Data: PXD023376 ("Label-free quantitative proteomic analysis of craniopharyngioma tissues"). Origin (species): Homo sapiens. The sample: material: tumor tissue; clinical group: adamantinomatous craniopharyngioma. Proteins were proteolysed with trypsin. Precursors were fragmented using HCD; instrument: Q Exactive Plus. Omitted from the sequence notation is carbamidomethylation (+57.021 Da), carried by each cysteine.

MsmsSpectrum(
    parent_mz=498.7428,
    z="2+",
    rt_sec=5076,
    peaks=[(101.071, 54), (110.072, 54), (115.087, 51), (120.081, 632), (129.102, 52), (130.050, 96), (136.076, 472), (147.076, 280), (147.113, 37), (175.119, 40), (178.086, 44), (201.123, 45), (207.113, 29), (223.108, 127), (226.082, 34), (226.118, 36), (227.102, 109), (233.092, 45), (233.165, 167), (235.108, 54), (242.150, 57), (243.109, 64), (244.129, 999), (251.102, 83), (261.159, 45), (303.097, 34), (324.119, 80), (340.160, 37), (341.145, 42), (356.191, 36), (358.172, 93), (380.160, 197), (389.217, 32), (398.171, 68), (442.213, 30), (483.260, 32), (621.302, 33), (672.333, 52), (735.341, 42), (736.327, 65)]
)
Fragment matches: 147.08 (y1), 244.13 (y2), 358.17 (y3), 251.10 (b2), 398.17 (b3), 130.05 (y1-NH3), 226.12 (y2-H2O), 227.10 (y2-NH3), 340.16 (y3-H2O), 341.15 (y3-NH3), 233.09 (b2-H2O), 380.16 (b3-H2O), 621.30 (b5-H2O), 735.34 (b6-H2O), 736.33 (b6-NH3), 223.11 (a2), 207.11 (internal SF-CO), 233.17 (internal FL-CO), 235.11 (internal SF), 242.15 (internal LQ), 243.11 (internal QN), 261.16 (internal FL), 356.19 (internal LQN), 389.22 (internal FLQ), 101.07 (imm(Q)), 120.08 (imm(F)), 136.08 (imm(Y))
Peptide matches:
1. YSFLQNPQ [99%]
PTMs: none
Formula: C46H65N11O14
Bonds covered: 5 of 7
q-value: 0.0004
Measured neutral mass: 995.471 Da
Termini: one end was not made by the enzyme